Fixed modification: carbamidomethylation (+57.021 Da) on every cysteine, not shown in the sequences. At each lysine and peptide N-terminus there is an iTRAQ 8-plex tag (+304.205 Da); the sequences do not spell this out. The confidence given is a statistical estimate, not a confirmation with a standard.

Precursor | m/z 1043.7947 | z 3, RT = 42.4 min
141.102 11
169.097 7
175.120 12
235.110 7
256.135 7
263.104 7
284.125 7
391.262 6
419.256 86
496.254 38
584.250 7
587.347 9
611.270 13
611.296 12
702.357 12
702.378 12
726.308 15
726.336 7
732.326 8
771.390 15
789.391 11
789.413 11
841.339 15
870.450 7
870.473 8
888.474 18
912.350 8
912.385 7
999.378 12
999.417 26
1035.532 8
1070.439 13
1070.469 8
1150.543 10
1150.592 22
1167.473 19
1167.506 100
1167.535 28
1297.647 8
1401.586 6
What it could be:
1) NPADSVFDFSNDDSFPASADDDSSFR	very strong, 99%
Elemental formula: C127[13C]7H189N34[15N]O52
Backbone bonds with an ion: 17 of 25
Peak identities: 141.102 internal-PA-28, 169.097 internal-PA, 175.120 y1, 235.110 internal-FS, 263.104 internal-FD, 284.125 internal-PAD, 391.262 a1, 419.256 b1, 496.254 y4, 584.250 y11(2+), 587.347 b3, 611.270 y5, 702.378 b4, 726.308 y6, 771.390 b5-18, 789.413 b5, 841.339 y7, 870.473 b6-18, 888.474 b6, 912.385 y8, 999.417 y9, 1035.532 b7, 1070.439 y10, 1167.506 y11, 1297.647 b9, 1401.586 y13

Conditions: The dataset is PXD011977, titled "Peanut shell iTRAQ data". The sample material stems from Arachis hypogaea. Sample details: run type: fraction series; material: shell; extract: high-pH reversed-phase peptide fraction; itraq channels: mixed treatment conditions. The proteins had been digested by trypsin. MS instrument: TripleTOF 5600.